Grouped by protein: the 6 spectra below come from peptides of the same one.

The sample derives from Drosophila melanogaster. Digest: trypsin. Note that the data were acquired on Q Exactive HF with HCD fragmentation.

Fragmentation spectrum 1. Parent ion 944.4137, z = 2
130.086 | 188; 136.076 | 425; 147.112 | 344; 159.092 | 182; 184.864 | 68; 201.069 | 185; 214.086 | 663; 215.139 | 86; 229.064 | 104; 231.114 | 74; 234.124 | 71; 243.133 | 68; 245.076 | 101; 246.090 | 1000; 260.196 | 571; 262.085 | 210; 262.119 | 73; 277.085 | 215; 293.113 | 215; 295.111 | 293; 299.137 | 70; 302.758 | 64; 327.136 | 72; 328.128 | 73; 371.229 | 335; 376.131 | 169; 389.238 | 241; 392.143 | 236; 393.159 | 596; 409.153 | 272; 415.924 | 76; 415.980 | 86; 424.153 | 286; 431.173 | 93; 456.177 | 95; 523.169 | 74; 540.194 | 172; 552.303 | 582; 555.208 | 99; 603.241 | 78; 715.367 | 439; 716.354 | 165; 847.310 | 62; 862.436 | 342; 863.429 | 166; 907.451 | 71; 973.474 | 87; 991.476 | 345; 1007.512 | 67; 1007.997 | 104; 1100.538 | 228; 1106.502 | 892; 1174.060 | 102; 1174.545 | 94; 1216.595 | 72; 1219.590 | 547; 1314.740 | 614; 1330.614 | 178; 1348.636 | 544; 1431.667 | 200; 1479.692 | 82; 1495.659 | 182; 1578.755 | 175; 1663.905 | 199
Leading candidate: MNFM[+15.9949]EIDEFYYELK [confident]
Peak identities:
246.090,b2
1106.502,y8
393.159,b3
552.303,y4
260.196,y2
1219.590,y9
1348.636,y10
715.367,y5
136.076,imm. Y
991.476,y7
147.112,y1
862.436,y6
371.229,y3-H2O
295.111,int FM[+15.9949]
424.153,int FM[+15.9949]E
409.153,int NFM[+15.9949]
389.238,y3
392.143,int DEF
277.085,int M[+15.9949]E
293.113,int YE
1431.667,y11-CH4SO
130.086,y1-NH3
1495.659,y11
1330.614,y10-H2O
540.194,b4
376.131,b3-NH3
229.064,b2-NH3
245.076,int DE
555.208,int DEFY
456.177,int YYE
973.474,y7-H2O
215.139,int EI-CO
603.241,int EFYY
523.169,b4-NH3
262.119,int NF
327.136,int YY
234.124,int NF-CO
299.137,int YY-CO
243.133,int EI

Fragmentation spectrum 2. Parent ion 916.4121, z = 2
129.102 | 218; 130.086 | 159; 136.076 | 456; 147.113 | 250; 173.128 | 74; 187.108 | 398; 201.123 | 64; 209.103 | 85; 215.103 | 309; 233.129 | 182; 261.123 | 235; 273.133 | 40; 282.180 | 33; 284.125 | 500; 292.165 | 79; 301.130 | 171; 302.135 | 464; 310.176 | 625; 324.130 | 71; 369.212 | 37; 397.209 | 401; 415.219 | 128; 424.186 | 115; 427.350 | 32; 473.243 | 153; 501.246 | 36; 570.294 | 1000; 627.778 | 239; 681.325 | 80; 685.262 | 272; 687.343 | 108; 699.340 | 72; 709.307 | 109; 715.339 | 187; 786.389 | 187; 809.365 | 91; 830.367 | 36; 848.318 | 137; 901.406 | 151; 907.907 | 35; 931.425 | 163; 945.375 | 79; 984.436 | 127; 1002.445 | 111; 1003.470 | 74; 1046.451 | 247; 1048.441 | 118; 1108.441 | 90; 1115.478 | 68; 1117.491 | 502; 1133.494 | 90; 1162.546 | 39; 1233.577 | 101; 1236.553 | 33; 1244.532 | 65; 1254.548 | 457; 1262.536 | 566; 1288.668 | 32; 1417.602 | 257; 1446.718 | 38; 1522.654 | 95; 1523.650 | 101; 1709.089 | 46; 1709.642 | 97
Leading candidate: DVSIYHADTMEPYYK [confident]
Peak identities:
570.294,y4
310.176,y2
1262.536,b11
1117.491,y9
284.125,b3-H2O
302.135,b3
1254.548,y10
136.076,imm. Y
397.209,b4-H2O
187.108,a2
215.103,b2
1417.602,y11
147.113,y1
1046.451,y8
627.778,y10++
261.123,int PY
129.102,y1-H2O
715.339,b6
233.129,int PY-CO
301.130,int YH
931.425,y7
130.086,y1-NH3
473.243,y3
901.406,b8
415.219,b4
984.436,b9-H2O
424.186,int PYY
1002.445,b9
709.307,y11++
687.343,a6
1523.650,b13 iso1
1522.654,b13
809.365,y13++
1133.494,b10
209.103,int HA
681.325,y5-H2O
292.165,y2-H2O
173.128,int SI-CO
699.340,y5
324.130,int HAD
1115.478,b10-H2O
1244.532,b11-H2O
201.123,int SI
273.133,int YH-CO
501.246,int SIYH
907.907,precursor-NH3++

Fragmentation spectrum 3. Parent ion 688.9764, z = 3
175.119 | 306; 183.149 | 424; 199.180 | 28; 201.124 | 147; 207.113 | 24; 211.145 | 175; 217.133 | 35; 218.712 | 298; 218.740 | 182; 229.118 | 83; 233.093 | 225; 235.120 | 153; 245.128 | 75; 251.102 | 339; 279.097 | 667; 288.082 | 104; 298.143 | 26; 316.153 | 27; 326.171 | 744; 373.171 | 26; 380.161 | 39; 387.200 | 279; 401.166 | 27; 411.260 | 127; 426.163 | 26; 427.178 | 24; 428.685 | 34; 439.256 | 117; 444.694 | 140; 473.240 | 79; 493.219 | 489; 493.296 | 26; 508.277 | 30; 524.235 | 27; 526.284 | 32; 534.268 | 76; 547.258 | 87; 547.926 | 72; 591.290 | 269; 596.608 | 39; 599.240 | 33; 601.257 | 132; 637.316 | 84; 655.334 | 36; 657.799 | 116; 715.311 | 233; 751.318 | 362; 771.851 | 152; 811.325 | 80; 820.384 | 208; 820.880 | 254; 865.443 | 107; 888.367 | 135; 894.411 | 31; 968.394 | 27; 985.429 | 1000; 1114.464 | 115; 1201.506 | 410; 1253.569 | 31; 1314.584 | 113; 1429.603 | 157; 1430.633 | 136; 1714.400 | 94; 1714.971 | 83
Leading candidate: YDFPLDISEPHC[+57.0215]GFPDR [confident]
Peak identities:
985.429,y8
326.171,int PLD
279.097,b2
493.219,y8++
183.149,int PL-CO
1201.506,y10
751.318,b6
251.102,a2
175.119,y1
387.200,y3
591.290,y5
820.880,y14++ iso1
715.311,y12++
820.384,y14++
211.145,int PL
1429.603,y12
235.120,int PH
771.851,y13++
201.124,int IS
444.694,y7++
888.367,y7
601.257,y10++
439.256,int PLDI
657.799,b11++
1114.464,y9
1314.584,b11
547.258,y14+++
229.118,int LD
473.240,int DFPL
534.268,y4
245.128,int FP
655.334,int PLDISE
217.133,int FP-CO
599.240,int PHC[+57.0215]GF
526.284,int PLDIS
968.394,y8-NH3
426.163,b3

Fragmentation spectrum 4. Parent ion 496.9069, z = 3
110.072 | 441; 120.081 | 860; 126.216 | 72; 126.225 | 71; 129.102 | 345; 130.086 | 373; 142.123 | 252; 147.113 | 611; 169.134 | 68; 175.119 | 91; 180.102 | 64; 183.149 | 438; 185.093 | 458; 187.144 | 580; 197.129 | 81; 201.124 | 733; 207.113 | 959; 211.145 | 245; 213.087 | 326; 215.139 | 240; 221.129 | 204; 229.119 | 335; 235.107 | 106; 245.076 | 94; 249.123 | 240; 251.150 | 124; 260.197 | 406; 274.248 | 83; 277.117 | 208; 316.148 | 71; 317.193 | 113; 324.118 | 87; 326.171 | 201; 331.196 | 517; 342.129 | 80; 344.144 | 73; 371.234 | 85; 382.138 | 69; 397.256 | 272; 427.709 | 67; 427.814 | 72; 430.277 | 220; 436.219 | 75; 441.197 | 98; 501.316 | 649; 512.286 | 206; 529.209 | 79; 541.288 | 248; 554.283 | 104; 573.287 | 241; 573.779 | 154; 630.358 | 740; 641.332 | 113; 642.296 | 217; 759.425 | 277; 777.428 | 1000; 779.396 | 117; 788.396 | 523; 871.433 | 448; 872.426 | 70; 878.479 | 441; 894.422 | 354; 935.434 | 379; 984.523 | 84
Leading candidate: VEDPLM[+15.9949]FEDHIK [confident]
Peak identities:
120.081,imm. F
201.124,a2
147.113,y1
788.396,y6
871.433,y7-CH4SO
110.072,imm. H
260.197,y2
935.434,y7
130.086,y1-NH3
129.102,y1-H2O
229.119,b2
397.256,y3
541.288,y9-CH4SO++
573.287,y9++
512.286,y4
326.171,int DPL
641.332,y5
554.283,b5
441.197,b4
324.118,int EDP-H2O
984.523,y8-CH4SO
342.129,int EDP
529.209,int FEDH
344.144,b3
316.148,a3
382.138,int EDH
Another precursor seems to contribute: ITFEALAAR (2+, m/z 496.28): y1 175.119, b2 215.139, y3 317.193, y4 430.277, y5 501.316, y6 630.358, y7 777.428, y8 878.479

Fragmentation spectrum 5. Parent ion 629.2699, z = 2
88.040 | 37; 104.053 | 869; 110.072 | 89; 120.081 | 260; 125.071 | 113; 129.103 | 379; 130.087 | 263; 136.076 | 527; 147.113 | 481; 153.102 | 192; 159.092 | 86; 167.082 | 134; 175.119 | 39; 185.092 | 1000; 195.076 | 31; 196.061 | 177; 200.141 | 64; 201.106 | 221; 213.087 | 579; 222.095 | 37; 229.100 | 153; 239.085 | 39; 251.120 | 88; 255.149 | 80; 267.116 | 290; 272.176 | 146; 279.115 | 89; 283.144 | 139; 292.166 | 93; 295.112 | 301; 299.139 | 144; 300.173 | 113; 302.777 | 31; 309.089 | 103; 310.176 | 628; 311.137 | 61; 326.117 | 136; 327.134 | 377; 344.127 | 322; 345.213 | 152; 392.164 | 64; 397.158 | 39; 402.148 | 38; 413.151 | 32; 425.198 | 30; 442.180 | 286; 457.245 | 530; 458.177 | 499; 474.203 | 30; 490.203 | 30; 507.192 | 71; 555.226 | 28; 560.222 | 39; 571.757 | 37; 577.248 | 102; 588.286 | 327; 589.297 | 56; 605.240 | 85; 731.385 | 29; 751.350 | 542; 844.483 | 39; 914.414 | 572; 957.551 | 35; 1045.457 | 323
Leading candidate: DPMYYMFYK [confident]
Peak identities:
185.092,a2
104.053,imm. M
310.176,y2
213.087,b2
914.414,y6
751.350,y5
457.245,y3
136.076,imm. Y
458.177,int MYY
147.113,y1
129.103,y1-H2O
327.134,int YY
588.286,y4
1045.457,y7
344.127,b3
295.112,int MY
267.116,int MY-CO
442.180,int YMF
130.087,y1-NH3
120.081,imm. F
201.106,int PM-CO
229.100,int PM
299.139,int YY-CO
283.144,int FY-CO
326.117,b3-H2O
292.166,y2-H2O
279.115,int MF
251.120,int MF-CO
605.240,int YYMF
507.192,b4
392.164,int PMY
311.137,int FY
88.040,a1
571.757,y8++
195.076,b2-H2O
555.226,int PMYY

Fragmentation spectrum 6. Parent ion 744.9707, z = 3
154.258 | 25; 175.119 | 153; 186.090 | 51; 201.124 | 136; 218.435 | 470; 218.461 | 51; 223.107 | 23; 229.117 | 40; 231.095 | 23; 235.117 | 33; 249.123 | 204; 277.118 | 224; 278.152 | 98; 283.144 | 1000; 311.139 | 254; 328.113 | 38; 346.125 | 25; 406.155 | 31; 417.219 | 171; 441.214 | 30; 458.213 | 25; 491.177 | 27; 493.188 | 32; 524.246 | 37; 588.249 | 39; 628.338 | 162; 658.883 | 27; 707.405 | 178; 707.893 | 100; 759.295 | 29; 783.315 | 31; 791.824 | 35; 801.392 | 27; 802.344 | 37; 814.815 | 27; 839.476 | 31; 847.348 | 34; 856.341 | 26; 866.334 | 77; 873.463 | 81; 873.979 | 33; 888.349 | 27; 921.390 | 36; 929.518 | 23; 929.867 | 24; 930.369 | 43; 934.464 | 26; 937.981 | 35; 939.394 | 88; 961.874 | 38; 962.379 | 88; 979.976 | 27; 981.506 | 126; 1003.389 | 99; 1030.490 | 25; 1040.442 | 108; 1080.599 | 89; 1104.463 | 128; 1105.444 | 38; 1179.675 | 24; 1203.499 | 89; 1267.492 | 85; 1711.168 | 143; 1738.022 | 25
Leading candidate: FYFEESYYTHYDM[+15.9949]YMK [confident]
Peak identities:
283.144,a2
311.139,b2
1104.463,y8
1040.442,y8-CH4SO
1003.389,y7
278.152,y2
1203.499,y9-CH4SO
939.394,y7-CH4SO
1267.492,y9
866.334,y6
588.249,y4
328.113,int EES-H2O
961.874,y14++
802.344,y6-CH4SO
493.188,y7-H2O++
406.155,int FEE
441.214,y3
759.295,y11++
888.349,y13++
814.815,y12-H2O++
856.341,y13-CH4SO++
346.125,int EES
458.213,b3

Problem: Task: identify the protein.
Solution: Larval serum protein 1 beta chain (Lsp1beta, P11996).

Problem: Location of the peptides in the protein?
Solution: VEDPLMFEDHIK (46-57), FYFEESYYTHYDMYMK (62-77), DPMYYMFYK (482-490), MNFMEIDEFYYELK (608-621), YDFPLDISEPHCGFPDR (659-675), DVSIYHADTMEPYYK (750-764).

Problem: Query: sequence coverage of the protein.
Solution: 83 of 789 residues covered (11%).